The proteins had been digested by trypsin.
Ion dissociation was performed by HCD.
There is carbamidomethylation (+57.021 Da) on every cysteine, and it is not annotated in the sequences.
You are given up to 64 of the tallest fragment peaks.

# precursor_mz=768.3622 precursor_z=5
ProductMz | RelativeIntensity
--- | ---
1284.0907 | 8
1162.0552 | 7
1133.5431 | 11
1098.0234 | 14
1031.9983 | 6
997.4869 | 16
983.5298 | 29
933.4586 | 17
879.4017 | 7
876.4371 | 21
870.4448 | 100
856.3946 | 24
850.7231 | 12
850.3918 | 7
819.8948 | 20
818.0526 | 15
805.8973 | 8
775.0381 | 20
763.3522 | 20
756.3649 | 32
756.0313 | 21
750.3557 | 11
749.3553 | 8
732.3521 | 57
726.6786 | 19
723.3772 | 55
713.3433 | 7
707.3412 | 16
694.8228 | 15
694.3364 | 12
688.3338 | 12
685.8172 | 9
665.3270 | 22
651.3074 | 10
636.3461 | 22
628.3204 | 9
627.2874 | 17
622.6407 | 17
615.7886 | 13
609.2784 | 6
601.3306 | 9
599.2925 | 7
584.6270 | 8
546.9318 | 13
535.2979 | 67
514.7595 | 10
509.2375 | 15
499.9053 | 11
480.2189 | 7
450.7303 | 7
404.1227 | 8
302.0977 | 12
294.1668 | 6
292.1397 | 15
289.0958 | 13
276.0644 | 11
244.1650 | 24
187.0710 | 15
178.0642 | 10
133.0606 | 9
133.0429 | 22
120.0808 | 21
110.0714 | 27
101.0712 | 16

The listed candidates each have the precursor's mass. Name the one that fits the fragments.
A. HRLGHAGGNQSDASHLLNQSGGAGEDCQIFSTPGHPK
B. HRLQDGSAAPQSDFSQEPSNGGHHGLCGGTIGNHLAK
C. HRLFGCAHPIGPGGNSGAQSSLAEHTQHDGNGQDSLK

Pick A, HRLGHAGGNQSDASHLLNQSGGAGEDCQIFSTPGHPK.

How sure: 0.99
What each peak is: 101.0712 (imm Q), 110.0714 (imm H), 120.0808 (imm F), 133.0429 (imm C(cam)), 187.0710 (internal-DA), 244.1650 (y2), 276.0644 (internal-DC), 289.0958 (internal-CQ), 292.1397 (internal-PGH), 294.1668 (b2), 302.0977 (internal-GED), 404.1227 (internal-DCQ), 450.7303 (b9^2), 509.2375 (b15^3), 514.7595 (b10^2), 535.2979 (y5), 546.9318 (b16^3), 584.6270 (b17^3), 601.3306 (b5), 615.7886 (b12^2), 622.6407 (b18^3), 636.3461 (y6), 651.3074 (b13^2), 665.3270 (b19^3), 685.8172 (b14-H2O^2), 694.3364 (b20^3), 694.8228 (b14^2), 713.3433 (b21^3), 723.3772 (y7), 732.3521 (b22^3), 756.0313 (b23^3), 756.3649 (b23^3+i), 763.3522 (b15^2), 775.0381 (b24^3), 818.0526 (b25^3), 819.8948 (b16^2), 856.3946 (b26^3), 870.4448 (y8), 876.4371 (b17^2), 879.4017 (y17^2), 933.4586 (b18^2), 983.5298 (y9), 997.4869 (b19^2), 1031.9983 (b20-H2O^2), 1098.0234 (b22^2), 1133.5431 (b23^2), 1162.0552 (b24^2), 1284.0907 (b26^2)